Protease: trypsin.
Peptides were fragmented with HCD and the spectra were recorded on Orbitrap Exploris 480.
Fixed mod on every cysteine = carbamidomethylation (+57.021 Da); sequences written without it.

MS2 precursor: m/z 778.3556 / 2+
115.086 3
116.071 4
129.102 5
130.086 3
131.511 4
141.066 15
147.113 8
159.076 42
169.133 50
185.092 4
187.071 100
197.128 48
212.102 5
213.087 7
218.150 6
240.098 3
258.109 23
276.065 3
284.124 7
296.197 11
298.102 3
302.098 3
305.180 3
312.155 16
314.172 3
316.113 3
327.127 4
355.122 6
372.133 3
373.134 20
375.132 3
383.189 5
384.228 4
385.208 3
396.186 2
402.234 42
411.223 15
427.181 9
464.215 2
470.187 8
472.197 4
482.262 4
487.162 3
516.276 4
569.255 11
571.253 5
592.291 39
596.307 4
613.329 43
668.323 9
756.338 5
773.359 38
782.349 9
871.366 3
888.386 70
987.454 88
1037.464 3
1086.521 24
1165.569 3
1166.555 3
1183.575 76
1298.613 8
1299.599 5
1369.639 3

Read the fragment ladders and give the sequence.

For the precursor at m/z 778.3556 in charge state 2+, the neutral mass is 1554.697 Da.

Beginning at water plus a proton (19.018), read the y ions from the C-terminus:
y1 147.113: +128.095 = K
y2 218.150: +71.037 = A
y3 305.180: +87.030 = S
y4 402.234: +97.054 = P
y5 516.276: +114.042 = N
y6 613.329: +97.053 = P
y7 773.359: +160.030 = C(+57.02)
y8 888.386: +115.027 = D
y9 987.454: +99.068 = V
y10 1086.521: +99.067 = V
y11 1183.575: +97.054 = P
y12 1298.613: +115.038 = D
y13 1369.639: +71.026 = A
The gap from the last y ion to the whole peptide (MH+) is 186.06, which corresponds to a mass that would fit W, or A + D, or E + G

From the N-terminus, the b series, with one proton (1.007) as its origin:
b(n) 187.071: +186.064 = a mass that would fit W, or A + D, or E + G
b(n) 258.109: +71.038 = A
b(n) 373.134: +115.025 = D
b(n) 470.187: +97.053 = P
b(n) 569.255: +99.068 = V
b(n) 668.323: +99.068 = V

Combined: <gap 186.064>ADPVVDCPNPSAK. These steps give only the mass of each gap.

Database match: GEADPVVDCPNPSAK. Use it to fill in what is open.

GE accounts for the 186.064 gap (calc. 186.064).
The whole peptide comes to 1554.698 Da, against 1554.697 measured.

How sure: near certain
Ions assigned:
129.102	y1-H2O+
130.086	y1-NH3+
147.113	y1+
159.076	a2+
169.133	internal PV-CO
185.092	internal PS
187.071	b2+
197.128	internal PV
212.102	internal PN
213.087	internal DP
218.150	y2+
240.098	b3-H2O+
258.109	b3+
276.065	internal DC
284.124	internal ADP
296.197	internal PVV
298.102	internal EAD-H2O
305.180	y3+
312.155	internal DPV
314.172	internal VVD
316.113	internal EAD
355.122	b4-H2O+
372.133	internal CPN
373.134	b4+
375.132	internal VDC
383.189	internal ADPV
385.208	y4-NH3+
396.186	internal PNPS
402.234	y4+
411.223	internal DPVV
470.187	b5+
487.162	internal DCPN
516.276	y5+
569.255	b6+
571.253	internal PVVDC
592.291	y11++
596.307	y6-NH3+
613.329	y6+
668.323	b7+
756.338	y7-NH3+
773.359	y7+
871.366	y8-NH3+
888.386	y8+
987.454	y9+
1086.521	y10+
1165.569	y11-H2O+
1166.555	y11-NH3+
1183.575	y11+
1298.613	y12+
1369.639	y13+